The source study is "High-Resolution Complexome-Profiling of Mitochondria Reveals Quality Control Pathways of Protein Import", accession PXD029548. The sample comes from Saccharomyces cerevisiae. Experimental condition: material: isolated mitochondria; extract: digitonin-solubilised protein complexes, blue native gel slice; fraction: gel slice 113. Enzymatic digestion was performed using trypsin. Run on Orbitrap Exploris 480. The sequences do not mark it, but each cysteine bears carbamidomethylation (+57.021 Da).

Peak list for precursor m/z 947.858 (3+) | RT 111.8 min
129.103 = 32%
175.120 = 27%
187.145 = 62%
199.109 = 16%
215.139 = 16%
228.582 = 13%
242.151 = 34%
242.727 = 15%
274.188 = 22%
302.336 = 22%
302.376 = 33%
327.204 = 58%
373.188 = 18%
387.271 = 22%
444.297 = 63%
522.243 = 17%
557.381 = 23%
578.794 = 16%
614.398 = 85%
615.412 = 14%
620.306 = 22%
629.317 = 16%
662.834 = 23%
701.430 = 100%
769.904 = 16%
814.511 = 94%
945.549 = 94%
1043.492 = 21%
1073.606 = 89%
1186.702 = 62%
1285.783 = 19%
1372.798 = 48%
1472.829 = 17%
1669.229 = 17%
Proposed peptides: {"TLPTKPEM(+15.99)QSQLVSVLQMLSGLGLVR": "99%"}
Backbone bonds with an ion: 15 of 25 | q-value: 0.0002 | Source protein: Large ribosomal subunit protein uL10m (MRPL11, P36521) | Position in protein: 186-211 | Observed mass: 2840.552 Da | Stretches of unproven order: T1-L2, P3-Q11, L12-V13
Matched peaks: 175.120 y1+, 187.145 a2+, 199.109 int(PT), 215.139 b2+, 242.151 int(QL), 274.188 y2+, 327.204 int(PTK), 373.188 int(LQM), 387.271 y3+, 444.297 y4+, 557.381 y5+, 614.398 y6+, 620.306 b11-H2O++, 629.317 b11++, 701.430 y7+, 769.904 b14-H2O++, 814.511 y8+, 945.549 y9+, 1073.606 y10+, 1186.702 y11+, 1285.783 y12+, 1372.798 y13+